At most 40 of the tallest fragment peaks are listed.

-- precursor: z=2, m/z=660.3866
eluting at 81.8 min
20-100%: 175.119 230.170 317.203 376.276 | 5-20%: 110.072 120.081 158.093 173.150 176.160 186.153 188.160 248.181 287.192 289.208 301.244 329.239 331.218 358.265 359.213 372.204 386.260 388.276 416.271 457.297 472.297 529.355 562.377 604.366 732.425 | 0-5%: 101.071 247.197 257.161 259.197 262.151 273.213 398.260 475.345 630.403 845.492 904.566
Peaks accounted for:
mz,ion
175.119,y1 +R
287.192,b1 +(tmt)-G
386.260,b2 +V
457.297,b3 +A
604.366,b4 +F
732.425,b5 +Q
158.093,y1-17
257.161,y2-17
259.197,a1
358.265,a2
101.071,imm. Q
120.081,imm. F
230.170,whole tag
Best candidate: (tmt)-GVAFQQSVVR
Posterior probability: 99%
Modified residues: a TMT 6/10/11-plex tag on the N-terminus | Calculated mass: 1318.7560 Da | Mass error: +2.0 ppm | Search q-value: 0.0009 | Source protein: Pentapeptide repeat-containing protein (EMIHUDRAFT_194264, R1G137) | Residues the ladder does not order: Q6-V9

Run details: Taxonomy: Emiliania huxleyi. Quantitative TMT proteomics of whole-cell Emiliania huxleyi proteome over a 24 hour light/dark cycle, and comparing calcifying C-cells with non-calcifying N-cells. The design samples time points across the diel cycle. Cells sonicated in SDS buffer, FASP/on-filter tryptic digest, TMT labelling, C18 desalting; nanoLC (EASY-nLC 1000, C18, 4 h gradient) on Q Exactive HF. The protease used was trypsin. Fragmentation by HCD; spectra measured on Q Exactive HF.